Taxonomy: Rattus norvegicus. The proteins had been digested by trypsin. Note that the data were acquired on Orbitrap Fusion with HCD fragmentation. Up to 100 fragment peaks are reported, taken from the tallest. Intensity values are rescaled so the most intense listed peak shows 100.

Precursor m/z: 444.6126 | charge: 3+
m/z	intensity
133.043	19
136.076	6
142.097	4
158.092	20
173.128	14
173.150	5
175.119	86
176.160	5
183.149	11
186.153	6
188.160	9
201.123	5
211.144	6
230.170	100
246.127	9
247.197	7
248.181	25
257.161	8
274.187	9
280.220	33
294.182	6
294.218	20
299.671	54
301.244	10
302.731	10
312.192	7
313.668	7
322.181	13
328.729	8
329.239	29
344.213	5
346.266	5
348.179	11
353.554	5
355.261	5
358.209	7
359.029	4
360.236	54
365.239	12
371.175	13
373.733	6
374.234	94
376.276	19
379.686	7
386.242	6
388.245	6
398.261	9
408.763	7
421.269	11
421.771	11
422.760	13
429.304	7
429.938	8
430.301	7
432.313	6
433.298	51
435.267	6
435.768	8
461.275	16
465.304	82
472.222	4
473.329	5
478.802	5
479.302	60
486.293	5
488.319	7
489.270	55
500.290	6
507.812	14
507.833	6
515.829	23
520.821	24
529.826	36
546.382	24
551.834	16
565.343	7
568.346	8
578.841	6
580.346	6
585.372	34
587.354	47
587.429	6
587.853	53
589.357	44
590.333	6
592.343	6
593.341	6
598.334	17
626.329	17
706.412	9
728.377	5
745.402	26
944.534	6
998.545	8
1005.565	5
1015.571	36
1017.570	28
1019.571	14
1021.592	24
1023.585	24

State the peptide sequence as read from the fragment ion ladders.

Given a precursor m/z of 444.6126 and a charge of 3+, the neutral mass equals 1330.816 Da.

Beginning at water plus a proton (19.018), read the y ions from the C-terminus:
y1 175.119: +156.101 = R
y2 274.187: +99.068 = V
y4 488.319: +214.132 = a gap (could be L/I + T, in either order)
y5 585.372: +97.053 = P
y6 745.402: +160.030 = C(+57.02)
Step from the final y ion to the whole peptide (MH+): 586.42 = K(+229.16) with the terminal +229.16

Reading, N- to C-terminus: (+229.16)-K(+229.16)C(+57.02)P(214.132 Da)VR (unresolved stretches are given as masses).

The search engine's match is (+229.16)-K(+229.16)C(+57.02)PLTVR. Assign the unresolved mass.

214.132: LT, 214.132 by calculation
The peptide's calculated mass is 1330.816 Da.

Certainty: 99%
Peak annotations: y1 +R (175.12), y2 +V (274.19), y4 +LT (488.32), y5 +P (585.37), y6 +C(+57.02) (745.40), b1 +(+229.16)-K(+229.16) (587.43), b1²⁺ (294.22), b2²⁺ +C(+57.02) (374.23), b3²⁺ +P (422.76), b4²⁺ +L (479.30), b5²⁺ +T (529.83), y1-NH3 (158.09), y2-NH3 (257.16), y3-NH3 (358.21), y5-NH3 (568.35), y6-NH3 (728.38), b5-H2O²⁺ (520.82), internal PLT-H2O (294.18), internal PLT (312.19), internal C(+57.02)PL (371.18), internal C(+57.02)PLT (472.22), Imm-C(cam) (133.04), cleaved tag (230.17)